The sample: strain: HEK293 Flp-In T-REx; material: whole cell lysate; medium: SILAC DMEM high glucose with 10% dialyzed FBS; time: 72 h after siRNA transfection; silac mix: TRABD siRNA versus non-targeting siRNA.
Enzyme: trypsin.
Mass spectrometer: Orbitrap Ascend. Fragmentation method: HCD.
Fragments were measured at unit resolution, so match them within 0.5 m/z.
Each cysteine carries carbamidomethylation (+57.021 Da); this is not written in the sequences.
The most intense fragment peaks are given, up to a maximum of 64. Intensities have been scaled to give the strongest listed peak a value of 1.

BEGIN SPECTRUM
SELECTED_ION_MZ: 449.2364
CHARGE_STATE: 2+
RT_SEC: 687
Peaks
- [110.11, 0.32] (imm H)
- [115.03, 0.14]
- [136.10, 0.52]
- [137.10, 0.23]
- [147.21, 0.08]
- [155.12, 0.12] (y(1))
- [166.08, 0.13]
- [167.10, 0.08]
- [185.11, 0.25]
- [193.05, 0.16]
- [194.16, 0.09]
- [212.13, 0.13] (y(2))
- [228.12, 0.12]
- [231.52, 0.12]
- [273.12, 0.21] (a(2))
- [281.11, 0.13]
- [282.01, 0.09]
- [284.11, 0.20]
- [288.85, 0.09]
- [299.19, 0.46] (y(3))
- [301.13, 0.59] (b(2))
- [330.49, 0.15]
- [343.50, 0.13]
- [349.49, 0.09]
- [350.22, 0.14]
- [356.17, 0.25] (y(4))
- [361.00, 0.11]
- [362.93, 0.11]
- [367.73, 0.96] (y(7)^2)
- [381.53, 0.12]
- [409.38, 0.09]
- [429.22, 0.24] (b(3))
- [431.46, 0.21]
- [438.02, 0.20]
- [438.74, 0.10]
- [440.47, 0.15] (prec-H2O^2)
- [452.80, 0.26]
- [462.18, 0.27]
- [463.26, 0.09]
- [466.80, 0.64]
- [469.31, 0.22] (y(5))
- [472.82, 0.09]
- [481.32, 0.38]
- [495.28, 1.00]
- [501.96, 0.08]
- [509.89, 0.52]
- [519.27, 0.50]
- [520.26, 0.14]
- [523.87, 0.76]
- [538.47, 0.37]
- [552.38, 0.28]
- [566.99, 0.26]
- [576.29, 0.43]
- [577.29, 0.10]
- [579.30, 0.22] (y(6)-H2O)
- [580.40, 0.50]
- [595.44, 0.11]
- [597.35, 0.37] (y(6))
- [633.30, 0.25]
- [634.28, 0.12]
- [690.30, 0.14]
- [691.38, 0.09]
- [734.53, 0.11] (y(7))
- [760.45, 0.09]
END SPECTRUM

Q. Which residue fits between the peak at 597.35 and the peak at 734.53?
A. A residue mass of 137.06, that of histidine (H), matches the observed gap of 137.18.

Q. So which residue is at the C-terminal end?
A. Lysine, symbol K.

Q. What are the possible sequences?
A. YHQIGSGK[+8.0142]
ID confidence: very high

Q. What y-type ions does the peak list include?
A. y1, y2, y3, y4, y5, y6 and y7.

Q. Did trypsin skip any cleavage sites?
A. None present.

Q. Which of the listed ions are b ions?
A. b2 and b3.